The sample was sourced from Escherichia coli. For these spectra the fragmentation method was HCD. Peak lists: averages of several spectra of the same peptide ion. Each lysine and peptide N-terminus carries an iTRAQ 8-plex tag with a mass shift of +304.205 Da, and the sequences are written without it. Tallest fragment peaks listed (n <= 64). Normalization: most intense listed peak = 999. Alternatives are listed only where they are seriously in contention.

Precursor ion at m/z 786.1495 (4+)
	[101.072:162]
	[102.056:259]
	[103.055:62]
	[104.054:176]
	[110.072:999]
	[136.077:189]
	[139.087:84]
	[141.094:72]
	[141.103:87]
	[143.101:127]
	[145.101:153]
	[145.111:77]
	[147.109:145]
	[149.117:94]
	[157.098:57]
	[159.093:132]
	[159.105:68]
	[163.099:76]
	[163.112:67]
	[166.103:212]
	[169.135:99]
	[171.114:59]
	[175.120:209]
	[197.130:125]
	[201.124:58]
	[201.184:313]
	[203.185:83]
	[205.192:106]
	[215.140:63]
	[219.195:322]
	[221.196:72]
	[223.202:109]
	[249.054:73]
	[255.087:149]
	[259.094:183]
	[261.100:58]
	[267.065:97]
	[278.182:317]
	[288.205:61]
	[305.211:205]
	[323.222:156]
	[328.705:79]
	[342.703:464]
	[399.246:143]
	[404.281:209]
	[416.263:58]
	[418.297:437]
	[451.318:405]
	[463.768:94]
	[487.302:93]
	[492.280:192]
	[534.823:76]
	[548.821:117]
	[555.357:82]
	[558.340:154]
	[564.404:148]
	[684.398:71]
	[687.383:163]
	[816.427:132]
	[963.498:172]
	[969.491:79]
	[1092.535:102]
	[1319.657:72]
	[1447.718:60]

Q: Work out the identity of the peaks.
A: {"immonium H": 110.072, "b3^2": 342.703, "b1": 418.297, "b2^2": 278.182, "immonium E": 102.056, "y1": 175.120, "whole tag": 305.211, "b6^2": 492.280, "int EE": 259.094, "immonium M": 104.054, "y8": 963.498, "y6": 687.383, "immonium Q": 101.072, "y5": 558.340, "b4^2": 399.246, "y7": 816.427, "b7^2": 548.821, "y9": 1092.535, "b5^2": 463.768, "y4": 487.302, "b2": 555.357, "y11": 1319.657, "b3": 684.398, "y2": 288.205, "y12": 1447.718, "int GL": 171.114, "y3": 416.263}

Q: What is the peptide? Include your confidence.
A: IHELEGLMMQHAQNLEFEEAAQIR
Certainty: 99%
Lower-ranked matches: nothing close

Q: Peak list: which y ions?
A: y1, y2, y3, y4, y5, y6, y7, y8, y9, y11 and y12.

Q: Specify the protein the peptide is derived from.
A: UvrABC system protein B (uvrB, P0A8F8), residues 636 to 659.